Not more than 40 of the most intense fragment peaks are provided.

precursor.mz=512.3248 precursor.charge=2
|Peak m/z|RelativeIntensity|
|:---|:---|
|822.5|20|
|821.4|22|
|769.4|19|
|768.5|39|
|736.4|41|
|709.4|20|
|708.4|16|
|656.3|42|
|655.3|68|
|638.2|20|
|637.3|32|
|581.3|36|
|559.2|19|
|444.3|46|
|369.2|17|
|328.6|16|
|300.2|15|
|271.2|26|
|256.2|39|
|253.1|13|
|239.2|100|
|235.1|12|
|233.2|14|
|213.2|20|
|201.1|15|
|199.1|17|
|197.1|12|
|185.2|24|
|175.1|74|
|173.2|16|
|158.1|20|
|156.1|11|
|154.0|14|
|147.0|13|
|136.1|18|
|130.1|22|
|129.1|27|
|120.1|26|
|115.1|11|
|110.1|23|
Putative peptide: VRLPNGVLR
Chance of being right: 0.99
PTMs: none
Molecular formula: C45H82N16O11
Mass error: +0.1 ppm
Share of listed intensity explained: 49%
Bonds covered: 6 of 8
Protein match: Large ribosomal subunit protein bL9 (rplI, P0A7R3)
Specificity: one end was not made by the enzyme
Order not fixed by the main ion series: V1-R2, P4-N5
Fragment annotation: 158.1 y1-NH3, 175.1 y1, 239.2 b2-NH3, 256.2 b2, 271.2 y2-NH3, 369.2 b3, 444.3 y4, 637.3 b6, 655.3 y6, 736.4 b7, 768.5 y7, 769.4 y7 13C

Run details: Derived from Escherichia coli. Protease for the digest: trypsin. Instrument: Orbitrap Fusion Lumos. Fragments were measured at unit resolution, so match them within 0.5 m/z.